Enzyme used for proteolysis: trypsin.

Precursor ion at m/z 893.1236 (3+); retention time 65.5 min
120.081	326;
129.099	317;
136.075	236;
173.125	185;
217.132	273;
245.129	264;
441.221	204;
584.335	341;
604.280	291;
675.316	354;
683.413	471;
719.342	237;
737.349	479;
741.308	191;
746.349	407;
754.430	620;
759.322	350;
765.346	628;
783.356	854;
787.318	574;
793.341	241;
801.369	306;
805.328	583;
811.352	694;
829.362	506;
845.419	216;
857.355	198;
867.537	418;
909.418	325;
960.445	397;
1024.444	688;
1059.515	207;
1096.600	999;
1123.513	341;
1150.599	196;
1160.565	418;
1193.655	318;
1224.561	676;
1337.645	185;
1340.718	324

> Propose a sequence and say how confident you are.
KNIEVVAINDPFITVDYAAYM(ox)FK
Conf.: 0.99

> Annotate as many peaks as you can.
- Imm-F, 120.081
- Imm-Y, 136.075
- int PF-CO, 217.132
- int PF, 245.129
- y3, 441.221
- b5, 584.335
- y4, 604.280
- y5, 675.316
- b6, 683.413
- y6, 746.349
- y7-CH4SO, 845.419
- b8, 867.537
- y7, 909.418
- y8-CH4SO, 960.445
- y8, 1024.444
- y9-CH4SO, 1059.515
- b10, 1096.600
- y9, 1123.513
- y10-CH4SO, 1160.565
- b11, 1193.655
- y10, 1224.561
- y11, 1337.645
- b12, 1340.718

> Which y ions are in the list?
y3, y4, y5, y6, y7, y8, y9, y10 and y11.

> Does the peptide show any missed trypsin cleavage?
n = 1; after K1.